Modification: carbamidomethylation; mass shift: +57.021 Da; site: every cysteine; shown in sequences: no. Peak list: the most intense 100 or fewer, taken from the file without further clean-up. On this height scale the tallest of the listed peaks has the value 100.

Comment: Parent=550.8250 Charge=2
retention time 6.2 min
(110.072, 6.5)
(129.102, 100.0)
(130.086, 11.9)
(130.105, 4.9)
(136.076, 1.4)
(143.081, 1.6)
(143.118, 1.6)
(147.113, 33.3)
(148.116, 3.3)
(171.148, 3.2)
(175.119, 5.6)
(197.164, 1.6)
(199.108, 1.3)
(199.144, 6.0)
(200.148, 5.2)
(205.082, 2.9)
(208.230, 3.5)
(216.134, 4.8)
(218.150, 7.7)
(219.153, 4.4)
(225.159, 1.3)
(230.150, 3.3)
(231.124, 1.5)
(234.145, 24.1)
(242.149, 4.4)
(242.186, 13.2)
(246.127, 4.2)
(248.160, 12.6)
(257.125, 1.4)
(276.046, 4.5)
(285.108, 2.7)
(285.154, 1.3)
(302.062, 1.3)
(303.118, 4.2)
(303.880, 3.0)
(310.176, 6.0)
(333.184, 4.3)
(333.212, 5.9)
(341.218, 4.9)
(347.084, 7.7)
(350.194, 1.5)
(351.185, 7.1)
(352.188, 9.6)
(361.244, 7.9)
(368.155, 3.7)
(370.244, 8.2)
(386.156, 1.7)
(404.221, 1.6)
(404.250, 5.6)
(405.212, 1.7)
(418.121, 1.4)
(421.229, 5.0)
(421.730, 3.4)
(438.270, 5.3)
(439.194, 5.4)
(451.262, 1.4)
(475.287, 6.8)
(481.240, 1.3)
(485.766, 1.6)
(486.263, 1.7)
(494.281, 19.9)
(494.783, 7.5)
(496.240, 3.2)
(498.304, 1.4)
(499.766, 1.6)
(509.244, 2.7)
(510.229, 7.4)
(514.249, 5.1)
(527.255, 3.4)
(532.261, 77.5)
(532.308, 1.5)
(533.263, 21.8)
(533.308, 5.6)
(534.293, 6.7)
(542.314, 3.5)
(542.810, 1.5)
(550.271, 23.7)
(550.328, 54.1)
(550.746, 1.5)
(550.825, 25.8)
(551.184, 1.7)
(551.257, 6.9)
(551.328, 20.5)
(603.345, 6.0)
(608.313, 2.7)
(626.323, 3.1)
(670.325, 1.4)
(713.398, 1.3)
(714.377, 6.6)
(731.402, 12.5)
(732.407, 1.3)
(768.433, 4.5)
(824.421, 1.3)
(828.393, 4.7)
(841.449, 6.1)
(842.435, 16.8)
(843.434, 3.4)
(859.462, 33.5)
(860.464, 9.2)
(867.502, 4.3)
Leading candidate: LKQQQAAVSK
Estimated confidence: 99%
Lower-ranked matches: none found
Mods: none
Chemical formula: C47H85N15O15
Calculated mass: 1099.6350 Da
Precursor error: +0.4 ppm
Bond coverage: 9 of 9
Protein: Syndetin (VPS50, Q96JG6)
Protein positions: 93-102
Protein's organism: Homo sapiens
Measured neutral mass: 1099.635 Da
Marked peaks:
- y1-18, 129.102
- y1-17, 130.086
- y1-18 13C, 130.105
- y1, 147.113
- y1 13C, 148.116
- y2-18, 216.134
- b2-17, 225.159
- y2, 234.145
- internal AAV, 242.149
- b2, 242.186
- y3, 333.212
- b3, 370.244
- y4, 404.250
- y8-18^2+, 421.229
- y8-18^2+ 13C, 421.730
- y5, 475.287
- y9-17^2+, 485.766
- y9-17^2+ 13C, 486.263
- y9^2+, 494.281
- y9^2+ 13C, 494.783
- b4, 498.304
- p-17^2+, 542.314
- p^2+, 550.825
- p^2+ 13C, 551.328
- y6, 603.345
- y7-18, 713.398
- y7-17, 714.377
- y7, 731.402
- y7 13C, 732.407
- b7, 768.433
- y8-18, 841.449
- y8-17, 842.435
- y8-17 13C, 843.434
- y8, 859.462
- y8 13C, 860.464
- b8, 867.502

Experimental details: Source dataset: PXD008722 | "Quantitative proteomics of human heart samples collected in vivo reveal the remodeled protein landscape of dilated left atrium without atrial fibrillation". The sample was sourced from Homo sapiens. Sample conditions: material: right atrium biopsy; clinical group: mitral valve regurgitation; fraction: 10. Cleaved with trypsin. Mass spectrometer Q Exactive, fragmentation HCD.